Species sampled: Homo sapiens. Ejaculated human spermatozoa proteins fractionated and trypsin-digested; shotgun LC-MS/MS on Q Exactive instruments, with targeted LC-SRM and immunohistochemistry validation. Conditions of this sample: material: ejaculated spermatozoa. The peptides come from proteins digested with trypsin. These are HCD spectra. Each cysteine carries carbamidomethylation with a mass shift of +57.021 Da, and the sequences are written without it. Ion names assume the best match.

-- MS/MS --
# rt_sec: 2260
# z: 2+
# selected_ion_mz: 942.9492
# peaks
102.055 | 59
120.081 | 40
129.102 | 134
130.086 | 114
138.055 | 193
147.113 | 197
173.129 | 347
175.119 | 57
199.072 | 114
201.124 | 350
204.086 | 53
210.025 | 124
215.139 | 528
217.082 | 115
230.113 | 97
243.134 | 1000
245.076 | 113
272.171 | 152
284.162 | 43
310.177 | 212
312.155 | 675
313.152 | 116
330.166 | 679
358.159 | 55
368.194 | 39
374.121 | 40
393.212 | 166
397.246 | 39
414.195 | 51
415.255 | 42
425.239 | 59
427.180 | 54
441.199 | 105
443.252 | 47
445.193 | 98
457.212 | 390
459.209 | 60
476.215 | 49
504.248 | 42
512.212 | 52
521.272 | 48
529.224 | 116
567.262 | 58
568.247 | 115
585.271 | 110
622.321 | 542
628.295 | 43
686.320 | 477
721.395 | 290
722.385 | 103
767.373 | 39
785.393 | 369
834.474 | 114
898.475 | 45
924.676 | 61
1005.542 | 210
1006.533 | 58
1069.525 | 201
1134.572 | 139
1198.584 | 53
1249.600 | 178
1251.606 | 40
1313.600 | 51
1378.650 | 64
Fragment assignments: 147.113 [y1]; 310.177 [y2]; 457.212 [y3]; 585.271 [y4]; 686.320 [y5]; 785.393 [y6]; 898.475 [y7]; 1069.525 [y9]; 1198.584 [y10]; 1313.600 [y11]; 243.134 [b2]; 330.166 [b3]; 443.252 [b4]; 129.102 [y1-18]; 130.086 [y1-17]; 393.212 [y3-64]; 521.272 [y4-64]; 567.262 [y4-18]; 568.247 [y4-17]; 622.321 [y5-64]; 767.373 [y6-18]; 834.474 [y7-64]; 1005.542 [y9-64]; 1249.600 [y11-64]; 1378.650 [y12-64]; 312.155 [b3-18]; 425.239 [b4-18]; 215.139 [a2]; 415.255 [a4]; 173.129 [internal-SL-28]; 199.072 [internal-ES-18]; 201.124 [internal-SL]; 217.082 [internal-ES]; 230.113 [internal-TQ]; 245.076 [internal-ED]; 358.159 [internal-LED]; 374.121 [internal-EDE]; 414.195 [internal-EGNI]; 445.193 [internal-SLED]; 459.209 [internal-ESLE]; 476.215 [internal-VTQM[+15.9949]]; 102.055 [imm E]
Peptide: IESLEDEGNIVTQM[+15.9949]YK
Confidence: almost certain, 99%
Also possible: none
Mods: oxidation on M14
Calculated mass: 1883.8823 Da
Mass error: +0.8 ppm
Intensity explained: 81%
Bond coverage: 13 of 15
Protein's organism: Homo sapiens
Neutral mass: 1883.884 Da
Residues the ladder does not order: I1-E2, G8-N9